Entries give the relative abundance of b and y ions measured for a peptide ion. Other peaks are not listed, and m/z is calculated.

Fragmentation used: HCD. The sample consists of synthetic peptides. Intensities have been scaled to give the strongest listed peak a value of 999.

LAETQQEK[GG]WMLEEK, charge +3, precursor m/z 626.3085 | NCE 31
147.1128, 330 y1
185.1284, 999 b2
203.1026, 50 y3^2
276.1554, 589 y2
314.1711, 150 b3
405.1980, 529 y3
415.2187, 70 b4
418.2046, 30 y6^2
518.2820, 749 y4
539.2735, 90 y7^2
543.2773, 60 b5
603.7948, 30 y8^2
649.3225, 779 y5
667.8241, 60 y9^2
680.3217, 20 b10^2
731.8534, 80 y10^2
782.3772, 390 y11^2
800.3785, 100 b7
801.3851, 50 b12^2
835.4019, 899 y6
846.8985, 290 y12^2
882.4171, 450 y13^2
1042.5164, 60 b8
1077.5398, 300 y7
1206.5823, 220 y8
1334.6409, 150 y9
1359.6361, 30 b10
1462.6995, 30 y10

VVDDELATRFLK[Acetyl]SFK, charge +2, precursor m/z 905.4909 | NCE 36
147.1128, 799 y1
199.1441, 729 b2
294.1812, 669 y2
314.1711, 230 b3
381.2133, 799 y3
429.1980, 260 b4
551.3188, 609 y4
558.2406, 260 b5
626.8743, 290 y10^2
664.4028, 90 y5
691.3956, 400 y11^2
748.9090, 350 y12^2
806.4225, 120 y13^2
811.4713, 100 y6
855.9567, 280 y14^2
967.5724, 120 y7
999.5106, 300 b9
1068.6200, 549 y8
1139.6571, 999 y9
1146.5790, 130 b10
1252.7412, 559 y10
1259.6631, 400 b11
1381.7838, 370 y11
1429.7686, 390 b12
1496.8108, 360 y12
1516.8005, 130 b13
1611.8376, 789 y13

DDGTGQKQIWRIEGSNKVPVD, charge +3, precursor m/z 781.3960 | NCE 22
233.1132, 20 y2
330.1660, 999 y3
429.2344, 50 y4
607.3304, 20 y11^2
643.3178, 20 b11^2
699.8599, 10 b12^2
700.3701, 30 y12^2
756.9121, 20 y13^2
764.3812, 60 b13^2
815.4258, 20 y8
820.9414, 30 y14^2
884.9888, 20 y15^2
893.4294, 20 b16^2
957.4769, 190 b17^2
977.5289, 20 y17^2
1007.0110, 989 b18^2

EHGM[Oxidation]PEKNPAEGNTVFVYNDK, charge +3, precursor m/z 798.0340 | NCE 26
147.1128, 100 y1
262.1397, 100 y2
267.1088, 549 b2
376.1827, 100 y3
471.1656, 250 b4
539.2460, 500 y4
554.2480, 400 b10^2
618.7693, 300 b11^2
638.3144, 250 y5
647.2800, 100 b12^2
704.3015, 50 b13^2
727.3515, 500 y13^2
754.8254, 200 b14^2
785.3828, 999 y6
804.3596, 200 b15^2
877.8938, 100 b16^2
884.4512, 400 y7
927.4280, 200 b17^2
939.3989, 100 b8
961.4681, 649 y17^2
985.4989, 200 y8
1034.9858, 100 y18^2
1063.4966, 549 y19^2
1099.5419, 200 y9
1156.5634, 549 y10
1285.6060, 300 y11

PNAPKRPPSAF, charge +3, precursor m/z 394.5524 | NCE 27
166.0863, 999 y1
212.1030, 370 b2
237.1234, 140 y2
283.1401, 320 b3
332.6981, 60 b6^2
381.2245, 40 b7^2
421.2082, 20 y4
429.7509, 10 b8^2
450.2585, 230 y8^2
473.2669, 290 b9^2
485.7771, 160 y9^2
508.7854, 509 b10^2
518.2609, 80 y5
542.7985, 200 y10^2
664.3889, 30 b6
674.3621, 30 y6
899.5098, 50 y8

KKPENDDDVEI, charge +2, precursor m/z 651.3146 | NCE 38
132.1019, 999 y1
257.1972, 512 b2
261.1445, 122 y2
356.6848, 73 b6^2
414.1983, 146 b7^2
471.7118, 707 b8^2
483.2926, 97 b4
521.2460, 122 b9^2
585.7673, 49 b10^2
597.3355, 49 b5
712.3624, 122 b6
827.3893, 97 b7
942.4163, 975 b8
1041.4847, 390 b9
1170.5273, 146 b10

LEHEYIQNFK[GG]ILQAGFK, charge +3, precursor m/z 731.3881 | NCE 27
147.1128, 90 y1
243.1339, 50 b2
294.1812, 50 y2
351.2027, 130 y3
380.1928, 160 b3
393.1951, 20 b6^2
422.2398, 200 y4
457.2243, 50 b7^2
509.2354, 150 b4
509.8058, 140 y8^2
514.2458, 80 b8^2
550.2984, 230 y5
583.3400, 310 y9^2
587.7800, 70 b9^2
640.3615, 100 y10^2
663.3824, 679 y6
672.2988, 280 b5
704.3908, 50 y11^2
708.8489, 170 b10^2
760.9328, 30 y12^2
765.3910, 70 b11^2
776.4665, 999 y7
785.3828, 370 b6
821.9330, 30 b12^2
842.4645, 80 y13^2
885.9623, 30 b13^2
906.9858, 60 y14^2
913.4414, 270 b7
975.5153, 190 y15^2
1018.6044, 390 y8
1023.5258, 20 b16^2
1027.4844, 240 b8
1040.0365, 30 y16^2
1165.6729, 110 y9
1174.5527, 220 b9
1279.7157, 80 y10

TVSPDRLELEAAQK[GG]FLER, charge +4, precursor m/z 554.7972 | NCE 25
175.1190, 30 y1
201.1234, 210 b2
288.1554, 30 b3
304.1616, 40 y2
403.7296, 20 y5^2
417.2456, 40 y3
467.7589, 30 y6^2
483.2562, 10 y11^3
503.2774, 40 y7^2
538.7960, 40 y8^2
564.3140, 90 y4
611.3269, 10 y14^3
638.3424, 10 b16^3
643.6778, 120 y15^3
659.8593, 20 y10^2
672.6885, 999 y16^3
705.7113, 20 y17^3
806.4519, 50 y5
934.5105, 40 y6
1005.5476, 20 y7
1076.5847, 10 y8

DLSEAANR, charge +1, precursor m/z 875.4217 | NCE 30
175.1190, 460 y1
360.1990, 80 y3
431.2361, 529 y4
516.2300, 150 b5
587.2672, 120 b6
647.3107, 80 y6
760.3948, 999 y7

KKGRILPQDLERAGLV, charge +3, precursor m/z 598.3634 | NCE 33
118.0863, 150 y1
129.1022, 549 b2^2
231.1703, 40 y2
235.6635, 20 b4^2
257.1972, 30 b2
292.2056, 20 b5^2
348.7476, 200 b6^2
397.2740, 140 b7^2
461.3033, 130 b8^2
470.3198, 30 b4
515.3300, 90 y5
518.8167, 150 b9^2
549.3011, 220 y10^2
575.3588, 50 b10^2
583.4039, 20 b5
639.8801, 20 b11^2
644.3726, 190 y6
696.4879, 190 b6
717.9306, 40 b12^2
740.4357, 10 y13^2
757.4567, 270 y7
768.9465, 699 y14^2
781.9599, 120 b14^2
832.9940, 999 y15^2
838.5020, 170 b15^2
872.4836, 310 y8
1000.5422, 80 y9
1036.6262, 20 b9
1097.5950, 120 y10